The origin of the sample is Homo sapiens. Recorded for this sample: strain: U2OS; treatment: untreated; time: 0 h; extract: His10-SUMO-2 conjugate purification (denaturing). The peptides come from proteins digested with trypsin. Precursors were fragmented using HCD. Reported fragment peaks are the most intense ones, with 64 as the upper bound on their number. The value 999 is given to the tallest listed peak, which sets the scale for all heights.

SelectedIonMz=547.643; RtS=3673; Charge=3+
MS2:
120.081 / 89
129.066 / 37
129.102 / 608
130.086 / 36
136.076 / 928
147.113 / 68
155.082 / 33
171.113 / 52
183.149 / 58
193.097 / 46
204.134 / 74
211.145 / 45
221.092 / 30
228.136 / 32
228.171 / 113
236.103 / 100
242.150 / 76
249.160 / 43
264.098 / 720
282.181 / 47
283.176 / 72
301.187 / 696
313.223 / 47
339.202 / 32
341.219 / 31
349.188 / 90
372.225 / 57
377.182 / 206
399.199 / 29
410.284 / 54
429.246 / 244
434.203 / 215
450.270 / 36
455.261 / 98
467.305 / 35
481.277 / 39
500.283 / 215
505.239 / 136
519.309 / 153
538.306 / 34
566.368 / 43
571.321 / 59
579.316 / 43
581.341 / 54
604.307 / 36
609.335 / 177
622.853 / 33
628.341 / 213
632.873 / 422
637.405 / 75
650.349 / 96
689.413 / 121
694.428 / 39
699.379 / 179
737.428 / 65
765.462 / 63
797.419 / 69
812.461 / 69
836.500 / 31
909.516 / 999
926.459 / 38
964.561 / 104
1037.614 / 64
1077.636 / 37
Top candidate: (carb)-GYLGAVKPLAGAAGAPGK
Confidence: almost certain
Runners-up: none
Modifications: carbamylation on the N-terminus | Calculated monoisotopic mass: 1639.9046 Da | Bonds covered: 16 of 17 | Source protein: E3 SUMO-protein ligase CBX4 (CBX4, O00257) | Species: Homo sapiens | Neutral mass: 1639.907 Da
Explained peaks: y1 147.113 | y2 204.134 | y3 301.187 | y4 372.225 | y5 429.246 | y6 500.283 | y7 571.321 | y8 628.341 | y9 699.379 | y10 812.461 | y11 909.516 | y11^2 455.261 | y12 1037.614 | y12^2 519.309 | y15^2 632.873 | y16^2 689.413 | b2 264.098 | b3 377.182 | b4 434.203 | b5 505.239 | b6 604.307 | y1-H2O 129.102 | y1-NH3 130.086 | y3-H2O 283.176 | a2 236.103 | a3 349.188 | internal-GA 129.066 | internal-PG 155.082 | internal-LG 171.113 | internal-PL-CO 183.149 | internal-PL 211.145 | internal-GAV 228.136 | internal-VK 228.171 | internal-LGA 242.150 | internal-PLA 282.181 | internal-PLAG 339.202 | internal-LGAV 341.219 | internal-PLAGAA 481.277 | immonium Y 136.076